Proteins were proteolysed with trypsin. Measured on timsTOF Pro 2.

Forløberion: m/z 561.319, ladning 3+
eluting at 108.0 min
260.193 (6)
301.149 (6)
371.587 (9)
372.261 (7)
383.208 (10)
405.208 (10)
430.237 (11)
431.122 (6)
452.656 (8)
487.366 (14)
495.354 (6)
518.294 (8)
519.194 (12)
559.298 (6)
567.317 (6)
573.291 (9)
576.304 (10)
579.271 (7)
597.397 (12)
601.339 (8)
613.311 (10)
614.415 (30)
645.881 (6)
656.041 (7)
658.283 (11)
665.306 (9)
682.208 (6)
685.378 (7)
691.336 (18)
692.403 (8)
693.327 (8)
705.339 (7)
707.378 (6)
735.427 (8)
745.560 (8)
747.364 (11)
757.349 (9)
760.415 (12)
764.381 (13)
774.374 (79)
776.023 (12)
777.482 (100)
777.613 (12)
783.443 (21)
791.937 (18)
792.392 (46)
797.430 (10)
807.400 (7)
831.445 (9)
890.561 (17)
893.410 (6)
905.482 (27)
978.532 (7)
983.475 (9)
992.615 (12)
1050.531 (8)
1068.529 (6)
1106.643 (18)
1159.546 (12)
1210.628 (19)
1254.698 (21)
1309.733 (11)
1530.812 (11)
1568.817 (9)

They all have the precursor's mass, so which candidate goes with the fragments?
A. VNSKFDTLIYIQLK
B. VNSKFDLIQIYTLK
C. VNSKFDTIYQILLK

C, which is VNSKFDTIYQILLK. Tally of matched b and y ions: 10 for A, 6 for B and 12 for C.

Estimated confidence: secure, 99%
Fragment matches:
- 260.193: y2
- 614.415: y5
- 777.482: y6
- 890.561: y7
- 1106.643: y9
- 791.937: y13^2+
- 301.149: b3
- 576.304: b5
- 691.336: b6
- 792.392: b7
- 905.482: b8
- 1068.529: b9
- 597.397: y5-NH3
- 783.443: y13-NH3^2+
- 559.298: b5-NH3
- 774.374: b7-H2O
- 1050.531: b9-H2O
- 405.208: int. IYQ
- 518.294: int. IYQI